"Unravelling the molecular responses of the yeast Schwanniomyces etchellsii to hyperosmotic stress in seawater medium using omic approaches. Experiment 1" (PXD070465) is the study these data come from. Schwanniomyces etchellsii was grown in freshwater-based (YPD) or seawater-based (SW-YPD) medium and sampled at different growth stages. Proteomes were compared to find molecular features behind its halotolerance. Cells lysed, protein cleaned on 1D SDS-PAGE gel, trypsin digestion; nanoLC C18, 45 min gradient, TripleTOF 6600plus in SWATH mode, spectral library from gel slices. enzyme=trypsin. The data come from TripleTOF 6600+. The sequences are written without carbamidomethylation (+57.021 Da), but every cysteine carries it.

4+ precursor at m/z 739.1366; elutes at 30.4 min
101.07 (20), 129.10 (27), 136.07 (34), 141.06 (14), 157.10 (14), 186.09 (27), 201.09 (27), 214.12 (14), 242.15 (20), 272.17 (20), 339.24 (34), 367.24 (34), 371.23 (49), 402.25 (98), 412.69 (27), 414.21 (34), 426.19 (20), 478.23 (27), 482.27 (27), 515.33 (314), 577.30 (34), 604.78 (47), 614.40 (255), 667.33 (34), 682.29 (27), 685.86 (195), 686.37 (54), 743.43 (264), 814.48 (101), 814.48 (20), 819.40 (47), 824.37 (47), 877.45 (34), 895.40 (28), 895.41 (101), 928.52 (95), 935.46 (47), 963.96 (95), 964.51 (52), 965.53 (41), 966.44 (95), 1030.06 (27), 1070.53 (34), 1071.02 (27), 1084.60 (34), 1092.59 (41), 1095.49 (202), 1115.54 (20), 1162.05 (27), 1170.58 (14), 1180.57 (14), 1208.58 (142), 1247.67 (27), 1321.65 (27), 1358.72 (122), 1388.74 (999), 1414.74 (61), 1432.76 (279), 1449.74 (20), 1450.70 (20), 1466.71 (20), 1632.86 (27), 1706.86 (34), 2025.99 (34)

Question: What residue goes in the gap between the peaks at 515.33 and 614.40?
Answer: The peaks are 99.07 apart, matching valine (V) with residue mass 99.07.

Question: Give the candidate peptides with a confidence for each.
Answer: NVAHCLEAAEILQKEYGVNAEVINLR (prob. 0.99)

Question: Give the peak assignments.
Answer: int GV-CO (129.10), Imm-Y (136.07), int GV (157.10), int NA (186.09), b2 (214.12), int LQ (242.15), y3 (402.25), b7²⁺ (412.69), y4 (515.33), b11²⁺ (604.78), y5 (614.40), y24⁴⁺ (685.86), y6 (743.43), y7 (814.48), b7 (824.37), b8 (895.41), y8 (928.52), b16²⁺ (935.46), b17²⁺ (963.96), b9 (966.44), y18²⁺ (1030.06), b19²⁺ (1070.53), y10 (1084.60), b10 (1095.49), b21-NH3²⁺ (1162.05), b21²⁺ (1170.58), a11 (1180.57), b11 (1208.58), y11 (1247.67), b12 (1321.65), y12-H2O (1358.72), b13 (1449.74), y14 (1632.86), b15 (1706.86), b18 (2025.99)